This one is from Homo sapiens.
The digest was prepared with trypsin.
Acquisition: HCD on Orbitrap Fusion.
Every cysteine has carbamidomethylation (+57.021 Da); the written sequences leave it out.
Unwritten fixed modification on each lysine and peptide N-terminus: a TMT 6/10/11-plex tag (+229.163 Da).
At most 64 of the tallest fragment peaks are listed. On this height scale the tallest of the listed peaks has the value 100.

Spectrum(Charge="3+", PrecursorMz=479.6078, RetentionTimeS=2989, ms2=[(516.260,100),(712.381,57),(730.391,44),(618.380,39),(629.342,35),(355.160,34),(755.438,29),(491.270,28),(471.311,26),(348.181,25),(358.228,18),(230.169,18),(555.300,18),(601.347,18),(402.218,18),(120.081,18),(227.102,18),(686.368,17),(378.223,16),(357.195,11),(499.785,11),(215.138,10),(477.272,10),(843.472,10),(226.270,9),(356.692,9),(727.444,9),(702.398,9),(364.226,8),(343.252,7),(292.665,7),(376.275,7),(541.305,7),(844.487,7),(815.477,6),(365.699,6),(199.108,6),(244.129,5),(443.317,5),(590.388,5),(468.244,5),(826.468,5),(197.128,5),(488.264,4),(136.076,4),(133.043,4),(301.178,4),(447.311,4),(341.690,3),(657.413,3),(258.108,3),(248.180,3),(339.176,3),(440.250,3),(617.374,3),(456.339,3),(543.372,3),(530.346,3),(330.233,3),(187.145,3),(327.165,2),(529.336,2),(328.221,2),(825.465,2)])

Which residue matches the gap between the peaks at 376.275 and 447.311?
The gap comes to 71.036. The residue that fits is alanine (A), residue mass 71.037.

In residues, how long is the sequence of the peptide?
It contains 8 residues.

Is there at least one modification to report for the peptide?
Yes, record oxidation on M6.

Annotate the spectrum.
376.275 = y1 +K, 447.311 = y2 +A, 488.264 = b2 +EE, 601.347 = b3 +L, 730.391 = b4 +E, 843.472 = b5 +L, 712.381 = b4-H2O, 825.465 = b5-H2O, 702.398 = a4, 815.477 = a5

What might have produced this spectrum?
  EELELM[Oxidation]AK	98%

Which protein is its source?
Myomegalin (PDE4DIP, Q5VU43), residues 760 to 767.

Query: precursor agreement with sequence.
The computed m/z is 479.6072; the error is therefore +1.2 ppm.